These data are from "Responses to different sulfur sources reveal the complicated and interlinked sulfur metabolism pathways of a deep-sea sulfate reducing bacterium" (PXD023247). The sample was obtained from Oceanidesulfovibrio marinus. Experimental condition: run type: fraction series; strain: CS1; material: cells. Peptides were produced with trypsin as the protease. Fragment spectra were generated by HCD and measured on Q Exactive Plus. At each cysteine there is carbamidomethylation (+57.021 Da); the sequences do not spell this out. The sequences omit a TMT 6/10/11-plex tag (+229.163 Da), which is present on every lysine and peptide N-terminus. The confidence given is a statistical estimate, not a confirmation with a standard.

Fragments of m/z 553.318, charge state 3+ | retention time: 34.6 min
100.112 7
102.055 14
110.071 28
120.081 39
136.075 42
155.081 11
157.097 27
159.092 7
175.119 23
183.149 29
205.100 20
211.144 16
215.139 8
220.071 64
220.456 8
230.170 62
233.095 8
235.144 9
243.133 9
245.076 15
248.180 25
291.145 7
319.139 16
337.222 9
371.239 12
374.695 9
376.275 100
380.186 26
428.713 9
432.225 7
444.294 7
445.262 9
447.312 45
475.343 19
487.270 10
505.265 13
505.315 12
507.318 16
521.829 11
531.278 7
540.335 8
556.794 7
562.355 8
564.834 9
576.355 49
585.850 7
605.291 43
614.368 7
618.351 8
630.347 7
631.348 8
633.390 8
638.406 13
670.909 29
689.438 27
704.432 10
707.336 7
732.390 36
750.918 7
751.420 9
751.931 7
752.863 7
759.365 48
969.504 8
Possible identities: {"GSACPGPLLEAK": "99%"}
PTMs: only the fixed ones | Calculated monoisotopic mass: 1656.9275 Da | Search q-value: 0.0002 | Protein match: Sulfurtransferase TusA family protein (DQK91_16360, A0A6P1ZDI1) | Order not shown by the fragments: G1-A3, P5-G6, P7-L8
Fragment ions:
- 102.055: E immonium
- 230.170: intact tag
- 376.275: y1
- 445.262: b3
- 447.312: y2
- 576.355: y3
- 605.291: b4
- 689.438: y4
- 759.365: b6
- 969.504: b8